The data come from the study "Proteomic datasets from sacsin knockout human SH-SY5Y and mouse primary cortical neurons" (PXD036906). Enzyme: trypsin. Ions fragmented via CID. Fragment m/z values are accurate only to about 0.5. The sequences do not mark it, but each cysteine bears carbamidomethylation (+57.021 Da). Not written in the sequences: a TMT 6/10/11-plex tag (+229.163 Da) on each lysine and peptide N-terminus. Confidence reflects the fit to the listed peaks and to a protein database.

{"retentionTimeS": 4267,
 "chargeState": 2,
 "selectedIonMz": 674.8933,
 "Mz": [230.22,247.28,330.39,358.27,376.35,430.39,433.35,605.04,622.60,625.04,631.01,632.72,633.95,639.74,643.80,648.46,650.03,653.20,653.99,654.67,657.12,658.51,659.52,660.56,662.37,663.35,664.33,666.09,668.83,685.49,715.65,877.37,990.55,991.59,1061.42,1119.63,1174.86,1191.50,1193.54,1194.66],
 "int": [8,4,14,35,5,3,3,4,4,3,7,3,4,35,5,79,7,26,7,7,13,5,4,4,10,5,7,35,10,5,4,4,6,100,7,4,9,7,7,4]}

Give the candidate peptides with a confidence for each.
QPGTYTLALR
Estimated confidence: almost certain

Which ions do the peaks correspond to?
ion	m/z
a1	330.39
b1	358.27
prec-H2O++	666.09
b7	990.55
y9	991.59
b9	1174.86